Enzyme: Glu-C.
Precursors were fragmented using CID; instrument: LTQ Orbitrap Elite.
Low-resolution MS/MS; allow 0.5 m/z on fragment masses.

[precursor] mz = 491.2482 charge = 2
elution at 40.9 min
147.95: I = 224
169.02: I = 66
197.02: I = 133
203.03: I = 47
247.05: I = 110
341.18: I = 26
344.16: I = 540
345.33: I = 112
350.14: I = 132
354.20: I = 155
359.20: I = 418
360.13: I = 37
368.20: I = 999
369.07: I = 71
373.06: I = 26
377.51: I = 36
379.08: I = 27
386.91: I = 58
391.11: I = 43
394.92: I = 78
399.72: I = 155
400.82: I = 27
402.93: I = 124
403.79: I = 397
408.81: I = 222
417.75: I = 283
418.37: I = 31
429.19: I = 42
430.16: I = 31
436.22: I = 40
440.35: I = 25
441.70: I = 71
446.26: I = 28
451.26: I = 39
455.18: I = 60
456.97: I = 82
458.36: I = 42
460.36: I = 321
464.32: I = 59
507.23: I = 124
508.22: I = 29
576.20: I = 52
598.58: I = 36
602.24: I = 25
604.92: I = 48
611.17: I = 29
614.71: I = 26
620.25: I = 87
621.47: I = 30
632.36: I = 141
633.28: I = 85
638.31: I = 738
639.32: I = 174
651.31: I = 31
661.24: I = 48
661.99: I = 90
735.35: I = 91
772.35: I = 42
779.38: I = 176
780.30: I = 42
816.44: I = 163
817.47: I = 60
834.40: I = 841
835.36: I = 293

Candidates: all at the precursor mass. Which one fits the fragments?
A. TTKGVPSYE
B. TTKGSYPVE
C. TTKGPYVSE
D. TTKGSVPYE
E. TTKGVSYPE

B, namely TTKGSYPVE. The b and y ions that match come to 7 for A, 13 for B, 7 for C, 8 for D and 8 for E.

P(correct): 99%
Fragment assignments:
- y1, 147.95
- b2, 203.03
- y2, 247.05
- y3, 344.16
- b7(2+), 368.20
- b8(2+), 417.75
- y4, 507.23
- y4+i, 508.22
- y5-H2O, 576.20
- b6-H2O, 620.25
- b6, 638.31
- b6+i, 639.32
- y6, 651.31
- b7, 735.35
- y7, 779.38
- y7+i, 780.30
- b8-H2O, 816.44
- b8, 834.40
- b8+i, 835.36